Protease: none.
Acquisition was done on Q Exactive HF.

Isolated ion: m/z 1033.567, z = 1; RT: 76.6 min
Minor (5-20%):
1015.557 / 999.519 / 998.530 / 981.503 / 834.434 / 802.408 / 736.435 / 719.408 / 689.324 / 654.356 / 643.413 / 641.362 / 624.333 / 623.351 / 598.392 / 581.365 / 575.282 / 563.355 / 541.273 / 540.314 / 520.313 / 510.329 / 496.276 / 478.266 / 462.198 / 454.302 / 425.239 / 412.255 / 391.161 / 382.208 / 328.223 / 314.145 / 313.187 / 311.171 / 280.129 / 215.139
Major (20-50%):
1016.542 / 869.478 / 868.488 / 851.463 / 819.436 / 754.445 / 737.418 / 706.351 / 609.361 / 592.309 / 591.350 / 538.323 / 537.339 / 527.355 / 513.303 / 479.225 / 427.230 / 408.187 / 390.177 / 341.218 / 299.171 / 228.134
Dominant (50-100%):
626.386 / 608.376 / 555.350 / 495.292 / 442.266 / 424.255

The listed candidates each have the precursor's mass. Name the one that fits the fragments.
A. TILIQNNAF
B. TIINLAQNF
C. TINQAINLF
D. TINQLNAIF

Option B. The matched b and y ions number 5 for A, 13 for B, 4 for C and 3 for D.

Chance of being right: 0.99
What each peak is: b2 at 215.14, int IN at 228.13, y2 at 280.13, int NLA at 299.17, int LAQ at 313.19, int AQN at 314.15, b3 at 328.22, int IIN at 341.22, y3-H2O at 390.18, y3 at 408.19, int INLA at 412.26, b4-H2O at 424.26, b4-NH3 at 425.24, int NLAQ at 427.23, b4 at 442.27, int IINL at 454.30, y4-NH3 at 462.20, y4 at 479.23, a5 at 527.36, b5-H2O at 537.34, b5-NH3 at 538.32, b5 at 555.35, y5-NH3 at 575.28, y5 at 592.31, a6 at 598.39, b6-H2O at 608.38, b6-NH3 at 609.36, b6 at 626.39, y6-NH3 at 689.32, y6 at 706.35, b7-H2O at 736.44, b7-NH3 at 737.42, b7 at 754.45, y7-NH3 at 802.41, y7 at 819.44, b8-NH3 at 851.46, b8 at 868.49, p-H2O at 1015.56, p-NH3 at 1016.54